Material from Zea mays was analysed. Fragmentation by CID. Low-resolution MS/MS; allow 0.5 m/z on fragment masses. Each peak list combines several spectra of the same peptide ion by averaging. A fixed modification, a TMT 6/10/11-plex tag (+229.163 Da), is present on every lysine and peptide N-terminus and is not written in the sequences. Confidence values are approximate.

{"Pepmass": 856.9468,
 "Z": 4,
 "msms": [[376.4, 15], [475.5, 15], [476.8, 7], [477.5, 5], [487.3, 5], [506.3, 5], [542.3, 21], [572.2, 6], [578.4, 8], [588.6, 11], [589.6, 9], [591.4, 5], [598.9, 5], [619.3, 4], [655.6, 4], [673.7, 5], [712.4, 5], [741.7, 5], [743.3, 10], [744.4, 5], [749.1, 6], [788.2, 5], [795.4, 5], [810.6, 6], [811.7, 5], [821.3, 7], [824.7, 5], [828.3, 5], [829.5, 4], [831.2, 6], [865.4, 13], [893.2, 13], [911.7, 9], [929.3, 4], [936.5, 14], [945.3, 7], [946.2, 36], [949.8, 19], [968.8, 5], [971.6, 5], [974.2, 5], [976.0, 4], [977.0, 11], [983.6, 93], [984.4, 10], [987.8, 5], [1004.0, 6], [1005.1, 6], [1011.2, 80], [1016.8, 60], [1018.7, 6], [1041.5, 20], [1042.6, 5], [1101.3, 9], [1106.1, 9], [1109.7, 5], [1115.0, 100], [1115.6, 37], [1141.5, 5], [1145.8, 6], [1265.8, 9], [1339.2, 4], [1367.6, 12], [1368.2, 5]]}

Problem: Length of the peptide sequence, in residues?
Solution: 27 residues in total.

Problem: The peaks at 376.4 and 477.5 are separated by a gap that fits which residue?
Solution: Delta = 101.1; match: threonine (T) (residue mass 101.0).

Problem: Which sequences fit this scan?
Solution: SVDQLPMNVGDAHYDPLFPFGFGLTTK - almost certain

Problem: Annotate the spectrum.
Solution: {"b18++ or b8+": 1115.0, "b7-NH3+": 983.6, "b17++": 1041.5, "y1+": 376.4, "b15++": 936.5, "b23++ or b11-H2O+": 1367.6, "b18-H2O++": 1106.1, "b21++": 1265.8, "y3+": 578.4, "y2+": 477.5, "b22++": 1339.2}

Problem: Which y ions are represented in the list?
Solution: y1, y2 and y3.